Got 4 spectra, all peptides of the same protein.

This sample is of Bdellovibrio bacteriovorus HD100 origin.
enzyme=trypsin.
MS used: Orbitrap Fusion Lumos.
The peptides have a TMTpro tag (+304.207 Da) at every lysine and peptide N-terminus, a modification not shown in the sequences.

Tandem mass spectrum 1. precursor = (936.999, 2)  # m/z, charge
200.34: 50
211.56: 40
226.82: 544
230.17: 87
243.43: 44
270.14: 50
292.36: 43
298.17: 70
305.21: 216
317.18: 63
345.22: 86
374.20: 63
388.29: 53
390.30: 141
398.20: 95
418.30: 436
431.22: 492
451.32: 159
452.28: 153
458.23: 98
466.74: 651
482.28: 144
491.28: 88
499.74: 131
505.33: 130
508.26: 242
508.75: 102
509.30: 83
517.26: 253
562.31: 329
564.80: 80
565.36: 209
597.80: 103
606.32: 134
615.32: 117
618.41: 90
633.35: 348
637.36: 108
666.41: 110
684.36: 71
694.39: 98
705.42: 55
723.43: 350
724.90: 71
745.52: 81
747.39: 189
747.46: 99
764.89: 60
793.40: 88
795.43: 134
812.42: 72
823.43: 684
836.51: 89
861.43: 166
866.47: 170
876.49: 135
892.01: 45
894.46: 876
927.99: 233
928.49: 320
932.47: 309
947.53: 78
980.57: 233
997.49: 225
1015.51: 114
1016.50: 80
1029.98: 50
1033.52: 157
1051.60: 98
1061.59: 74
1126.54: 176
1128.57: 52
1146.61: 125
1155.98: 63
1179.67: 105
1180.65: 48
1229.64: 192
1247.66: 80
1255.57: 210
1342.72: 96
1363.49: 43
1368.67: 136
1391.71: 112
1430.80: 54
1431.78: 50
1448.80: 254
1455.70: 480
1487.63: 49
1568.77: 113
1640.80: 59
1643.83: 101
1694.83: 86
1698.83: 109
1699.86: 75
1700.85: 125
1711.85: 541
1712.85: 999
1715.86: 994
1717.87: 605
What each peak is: 1455.70: y13; 418.30: b1; 928.49: prec-NH3^2; 927.99: prec-H2O^2; 997.49: y9; 305.21: cleaved tag; 1255.57: y11; 1126.54: y10; 482.28: y4; 390.30: a1; 1368.67: y12; 876.49: b5; 505.33: b2; 1568.77: b12-NH3; 1391.71: b10; 747.46: b4; 398.20: y7-NH3^2; 618.41: b3; 793.40: b12^2; 345.22: y3; 947.53: b6; 1061.59: b7; 812.42: y7; 684.36: y6; 764.89: b11^2
Leading candidate: LSLEEANQAMHGLR, 99%

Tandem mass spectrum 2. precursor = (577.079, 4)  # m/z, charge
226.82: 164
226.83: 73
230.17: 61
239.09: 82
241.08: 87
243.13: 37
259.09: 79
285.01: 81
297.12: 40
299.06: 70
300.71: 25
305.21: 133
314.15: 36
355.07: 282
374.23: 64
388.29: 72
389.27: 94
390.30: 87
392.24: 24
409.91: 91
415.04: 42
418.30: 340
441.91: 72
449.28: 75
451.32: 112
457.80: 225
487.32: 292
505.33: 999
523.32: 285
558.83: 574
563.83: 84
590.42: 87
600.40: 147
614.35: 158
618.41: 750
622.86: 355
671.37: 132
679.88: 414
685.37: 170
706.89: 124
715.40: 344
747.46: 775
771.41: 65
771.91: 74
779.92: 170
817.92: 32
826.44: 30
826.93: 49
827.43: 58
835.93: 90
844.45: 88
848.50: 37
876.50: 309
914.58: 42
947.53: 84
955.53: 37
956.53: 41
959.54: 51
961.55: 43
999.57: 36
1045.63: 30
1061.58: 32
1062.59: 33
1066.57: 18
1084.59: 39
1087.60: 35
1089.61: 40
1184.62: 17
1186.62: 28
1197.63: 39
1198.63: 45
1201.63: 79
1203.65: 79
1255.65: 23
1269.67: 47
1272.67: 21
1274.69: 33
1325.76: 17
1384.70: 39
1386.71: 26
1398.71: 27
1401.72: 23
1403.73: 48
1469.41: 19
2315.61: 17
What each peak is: 505.33: b2; 747.46: b4; 618.41: b3; 558.83: y7^2; 679.88: y9^2; 622.86: y8^2; 715.40: y10^2; 418.30: b1; 876.50: b5; 487.32: b2-H2O; 523.32: y6^2; 457.80: y5^2; 779.92: y11^2; 614.35: y8-NH3^2; 600.40: b3-H2O; 305.21: cleaved tag; 671.37: y9-NH3^2; 706.89: y10-NH3^2; 451.32: y1; 389.27: y4^2; 835.93: y12-NH3^2; 844.45: y12^2; 390.30: a1; 590.42: a3; 241.08: int(EE-H2O); 947.53: b6; 259.09: int(EE); 449.28: y5-NH3^2; 771.91: y11-NH3^2+i; 771.41: y11-NH3^2; 914.58: y5; 848.50: a5; 243.13: int(LE); 314.15: int(ANQ); 1062.59: b7+i; 1061.58: b7; 1045.63: y6
Leading candidate: LSLEEANQAMHGLRK, 99%

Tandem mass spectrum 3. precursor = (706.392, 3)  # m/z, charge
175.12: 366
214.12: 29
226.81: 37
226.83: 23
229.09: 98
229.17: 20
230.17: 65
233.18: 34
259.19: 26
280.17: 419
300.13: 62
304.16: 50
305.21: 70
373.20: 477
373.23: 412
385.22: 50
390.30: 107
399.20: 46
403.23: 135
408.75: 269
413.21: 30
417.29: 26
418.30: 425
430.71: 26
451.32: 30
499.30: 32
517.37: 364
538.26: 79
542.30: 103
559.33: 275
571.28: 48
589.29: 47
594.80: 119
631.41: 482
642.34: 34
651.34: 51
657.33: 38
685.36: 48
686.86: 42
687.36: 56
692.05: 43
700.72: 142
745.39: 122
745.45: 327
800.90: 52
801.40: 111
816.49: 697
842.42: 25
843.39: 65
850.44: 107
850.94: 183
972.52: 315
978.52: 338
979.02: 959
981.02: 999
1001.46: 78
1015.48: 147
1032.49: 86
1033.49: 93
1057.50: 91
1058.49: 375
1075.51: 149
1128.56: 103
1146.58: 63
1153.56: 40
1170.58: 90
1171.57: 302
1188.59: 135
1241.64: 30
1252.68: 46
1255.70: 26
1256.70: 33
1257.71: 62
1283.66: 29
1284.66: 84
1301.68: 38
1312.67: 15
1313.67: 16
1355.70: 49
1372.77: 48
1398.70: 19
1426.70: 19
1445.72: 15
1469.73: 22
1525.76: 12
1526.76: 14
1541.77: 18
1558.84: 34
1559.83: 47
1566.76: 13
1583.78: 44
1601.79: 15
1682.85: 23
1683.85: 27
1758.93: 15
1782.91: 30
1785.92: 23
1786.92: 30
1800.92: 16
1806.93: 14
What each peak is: 816.49: b5; 631.41: b3; 373.20: y6^2; 418.30: b1; 280.17: y4^2; 1058.49: y10-NH3; 175.12: y1; 517.37: b2; 745.45: b4; 1171.57: y11-NH3; 559.33: y4; 850.94: y16^2+i; 1075.51: y10; 700.72: prec-NH3^3; 1188.59: y11; 403.23: y3; 745.39: y6; 594.80: y11^2; 850.44: y16^2; 390.30: a1; 542.30: y4-NH3; 229.09: int(NN); 1057.50: y10-H2O; 1170.58: y11-H2O; 1284.66: y12-NH3; 538.26: y10^2; 1001.46: y9-NH3; 305.21: cleaved tag; 843.39: y7-NH3; 300.13: int(NNA); 687.36: y13^2+i; 800.90: y15^2; 651.34: y12^2; 385.22: y3-H2O; 304.16: y2; 1355.70: y13-NH3; 1372.77: b11; 1559.83: b13+i; 399.20: int(VNNA); 1583.78: y15-NH3; 686.86: y13^2; 657.33: y5-NH3; 1301.68: y12; 1558.84: b13; 642.34: y12-H2O^2; 413.21: int(NNAI); 1283.66: y12-H2O; 214.12: int(VN); 1683.85: y16-NH3+i; 430.71: y7^2; 1682.85: y16-NH3; 1469.73: y14-NH3
Leading candidate: LVNNAILGGTDADRVER, 99%

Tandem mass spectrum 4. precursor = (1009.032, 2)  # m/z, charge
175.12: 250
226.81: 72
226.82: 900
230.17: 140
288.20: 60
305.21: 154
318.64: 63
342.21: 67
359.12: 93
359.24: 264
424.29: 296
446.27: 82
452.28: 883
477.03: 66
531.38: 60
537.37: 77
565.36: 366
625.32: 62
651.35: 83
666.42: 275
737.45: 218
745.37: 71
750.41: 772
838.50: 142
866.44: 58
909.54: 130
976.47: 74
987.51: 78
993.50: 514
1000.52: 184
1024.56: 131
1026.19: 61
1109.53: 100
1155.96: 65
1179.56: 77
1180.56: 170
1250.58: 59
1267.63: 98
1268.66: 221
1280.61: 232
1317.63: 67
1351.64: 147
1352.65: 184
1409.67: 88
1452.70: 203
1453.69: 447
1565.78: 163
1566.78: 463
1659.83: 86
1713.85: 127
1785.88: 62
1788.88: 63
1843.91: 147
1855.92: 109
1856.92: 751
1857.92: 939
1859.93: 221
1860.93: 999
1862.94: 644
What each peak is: 452.28: b1; 750.41: y6; 993.50: y8; 565.36: b2; 424.29: a1; 666.42: b3; 359.24: y3; 175.12: y1; 1280.61: y11; 737.45: b4; 1452.70: y13; 1352.65: y12+i; 1000.52: prec-NH3^2; 1565.78: y14; 305.21: cleaved tag; 1351.64: y12; 838.50: b5; 1024.56: b7; 909.54: b6; 359.12: int(DQD); 651.35: y5; 1179.56: y10; 537.37: a2; 976.47: y8-NH3; 342.21: y3-NH3; 288.20: y2
Leading candidate: FLTATADQDVYEALR, 99%

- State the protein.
  Pyruvate dehydrogenase E1 component (ace, Q6MQR6).

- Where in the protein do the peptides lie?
  LSLEEANQAMHGLR (101-114), LSLEEANQAMHGLRK (101-115), LVNNAILGGTDADRVER (219-235), FLTATADQDVYEALR (304-318).

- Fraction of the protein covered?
  47 of the 938 residues, or 5%.